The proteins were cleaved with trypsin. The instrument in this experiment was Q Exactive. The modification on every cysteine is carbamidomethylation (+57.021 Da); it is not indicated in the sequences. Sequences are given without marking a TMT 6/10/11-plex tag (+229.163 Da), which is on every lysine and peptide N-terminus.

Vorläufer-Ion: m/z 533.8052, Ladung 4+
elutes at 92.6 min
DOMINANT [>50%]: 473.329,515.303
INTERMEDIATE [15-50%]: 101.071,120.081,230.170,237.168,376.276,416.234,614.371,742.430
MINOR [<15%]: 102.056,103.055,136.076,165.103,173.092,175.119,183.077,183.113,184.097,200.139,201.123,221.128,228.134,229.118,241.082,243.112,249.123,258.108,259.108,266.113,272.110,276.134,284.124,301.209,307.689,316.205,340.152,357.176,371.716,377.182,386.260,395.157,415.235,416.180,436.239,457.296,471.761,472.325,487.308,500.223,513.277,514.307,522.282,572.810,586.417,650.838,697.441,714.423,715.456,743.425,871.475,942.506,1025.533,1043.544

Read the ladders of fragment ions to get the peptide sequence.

The precursor has m/z 533.8052 and charge 4+, which gives a neutral mass of 2131.192 Da.

The y series is read from the C-terminus and starts from water plus a proton (19.018):
y1 376.276: +357.258 = K(+229.16)
y2 473.329: +97.053 = P
y3 586.417: +113.088 = L/I
y4 715.456: +129.039 = E
What remains between the final y ion and the whole peptide (MH+)? 1416.74 = an unresolved gap

The b ions, taken from the N-terminus, build up from a proton (1.007):
b1 301.209: +300.202 = A with the terminal +229.16
b2 416.234: +115.025 = D
b3 515.303: +99.069 = V
b4 614.371: +99.068 = V
b5 742.430: +128.059 = Q
b6 871.475: +129.045 = E
b7 942.506: +71.031 = A

From b 942.506, y 715.456 and the neutral mass: 475.24 = an unresolved gap

The steps fix ADVVQEA<gap 475.24>ELPK, where a mass stands for residues that they leave open. L is written for L/I.

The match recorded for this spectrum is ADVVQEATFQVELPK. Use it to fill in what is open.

475.24 = TFQV (calculated 475.243)
The peptide's calculated mass is 2131.193 Da.

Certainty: 0.99
Fragment assignments:
376.28 y(1)
473.33 y(2)
237.17 y(2)(2+)
586.42 y(3)
715.46 y(4)
301.21 b(1)
416.23 b(2)
515.30 b(3)
614.37 b(4)
742.43 b(5)
871.48 b(6)
942.51 b(7)
697.44 y(4)-18
487.31 a(3)
173.09 internal AT
200.14 internal VQ-28
201.12 internal VE-28
221.13 internal TF-28
228.13 internal VQ
229.12 internal VE
249.12 internal TF
258.11 internal QE
276.13 internal FQ
357.18 internal VQE
377.18 internal TFQ
101.07 Q immonium
102.06 E immonium
120.08 F immonium
230.17 cleaved tag